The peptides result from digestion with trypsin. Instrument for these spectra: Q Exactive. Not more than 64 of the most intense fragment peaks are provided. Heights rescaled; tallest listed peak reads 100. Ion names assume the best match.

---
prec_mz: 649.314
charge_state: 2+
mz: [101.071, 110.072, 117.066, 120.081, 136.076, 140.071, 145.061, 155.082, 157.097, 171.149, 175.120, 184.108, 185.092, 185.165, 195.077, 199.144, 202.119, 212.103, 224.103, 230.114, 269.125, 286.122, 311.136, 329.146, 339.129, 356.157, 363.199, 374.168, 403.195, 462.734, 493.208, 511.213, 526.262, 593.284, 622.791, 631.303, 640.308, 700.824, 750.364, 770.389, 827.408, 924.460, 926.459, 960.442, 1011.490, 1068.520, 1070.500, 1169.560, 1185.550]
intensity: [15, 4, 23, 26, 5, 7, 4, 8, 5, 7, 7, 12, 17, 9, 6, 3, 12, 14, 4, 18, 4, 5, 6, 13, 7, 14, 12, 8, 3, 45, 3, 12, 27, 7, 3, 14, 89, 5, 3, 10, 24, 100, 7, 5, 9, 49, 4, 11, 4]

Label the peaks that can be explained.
{"y(1)+ +R": 175.12, "y(3)+ +ST": 363.20, "y(4)+ +Y": 526.26, "y(6)+ +MI": 770.39, "y(7)+ +G": 827.41, "y(8)+ +P": 924.46, "y(8)++": 462.73, "y(9)+ +S": 1011.49, "y(10)+ +G": 1068.52, "y(11)+ +T": 1169.56, "b(2)+ +QT": 230.11, "b(4)+ +GS": 374.17, "b(2)-H2O+": 212.10, "b(3)-H2O+": 269.13, "b(4)-H2O+": 356.16, "b(6)-NH3+": 511.21, "a(1)+": 101.07, "a(2)+": 202.12, "prec-H2O++": 640.31, "internal-GS-CO": 117.07, "internal-GS": 145.06, "internal-PG": 155.08, "internal-SP-CO": 157.10, "internal-SP": 185.09, "internal-PGM": 286.12, "immonium Y": 136.08}

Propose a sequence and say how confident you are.
QTGSPGMIYSTR
Reliability: high

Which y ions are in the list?
y1, y3, y4, y6, y7, y8, y9, y10 and y11.

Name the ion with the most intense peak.
m/z 924.460: y(8)+, the last 8 residues (PGMIYSTR), charge 1+.